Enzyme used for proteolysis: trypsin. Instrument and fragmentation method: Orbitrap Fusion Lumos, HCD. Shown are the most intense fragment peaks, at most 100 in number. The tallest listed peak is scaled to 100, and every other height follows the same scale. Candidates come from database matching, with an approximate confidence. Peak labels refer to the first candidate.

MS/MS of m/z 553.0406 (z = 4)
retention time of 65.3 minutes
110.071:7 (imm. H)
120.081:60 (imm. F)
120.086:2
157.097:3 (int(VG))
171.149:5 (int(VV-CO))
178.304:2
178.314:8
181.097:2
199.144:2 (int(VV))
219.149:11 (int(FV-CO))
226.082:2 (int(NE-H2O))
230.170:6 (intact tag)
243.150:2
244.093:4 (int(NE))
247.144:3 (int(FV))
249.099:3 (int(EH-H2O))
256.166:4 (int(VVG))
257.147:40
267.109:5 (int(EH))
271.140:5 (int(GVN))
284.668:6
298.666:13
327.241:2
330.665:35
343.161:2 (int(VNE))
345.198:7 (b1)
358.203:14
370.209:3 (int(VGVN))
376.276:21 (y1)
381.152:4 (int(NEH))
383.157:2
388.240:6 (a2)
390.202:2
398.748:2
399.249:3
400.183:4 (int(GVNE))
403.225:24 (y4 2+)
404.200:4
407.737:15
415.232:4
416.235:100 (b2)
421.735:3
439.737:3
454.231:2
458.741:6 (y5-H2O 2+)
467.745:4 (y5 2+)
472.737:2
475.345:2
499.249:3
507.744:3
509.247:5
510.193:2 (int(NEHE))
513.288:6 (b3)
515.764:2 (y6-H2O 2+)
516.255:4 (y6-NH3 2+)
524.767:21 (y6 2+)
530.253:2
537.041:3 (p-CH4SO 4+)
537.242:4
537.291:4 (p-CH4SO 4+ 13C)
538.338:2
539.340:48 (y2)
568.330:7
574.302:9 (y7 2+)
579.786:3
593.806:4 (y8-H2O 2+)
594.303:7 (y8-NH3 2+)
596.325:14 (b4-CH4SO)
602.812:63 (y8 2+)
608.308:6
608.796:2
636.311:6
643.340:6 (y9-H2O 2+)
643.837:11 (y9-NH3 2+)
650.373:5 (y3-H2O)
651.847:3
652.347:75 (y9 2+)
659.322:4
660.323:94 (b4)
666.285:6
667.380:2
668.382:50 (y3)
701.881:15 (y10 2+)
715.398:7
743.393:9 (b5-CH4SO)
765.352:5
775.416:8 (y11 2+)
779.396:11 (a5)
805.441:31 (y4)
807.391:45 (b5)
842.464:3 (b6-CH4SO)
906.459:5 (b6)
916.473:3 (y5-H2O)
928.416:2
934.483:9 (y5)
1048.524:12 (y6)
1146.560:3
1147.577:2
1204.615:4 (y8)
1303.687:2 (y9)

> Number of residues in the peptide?
Residues: 15.

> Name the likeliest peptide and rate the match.
[TMT6plex]-DAPM[Oxidation]FVVGVNEHEYK[TMT6plex]
Conf.: confident

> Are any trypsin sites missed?
Count: 0.

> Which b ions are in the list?
b1, b2, b3, b4, b5 and b6.

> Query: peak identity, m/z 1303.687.
The ion y9 accounts for m/z 1303.687: the last 9 residues (VGVNEHEYK), charge 1+.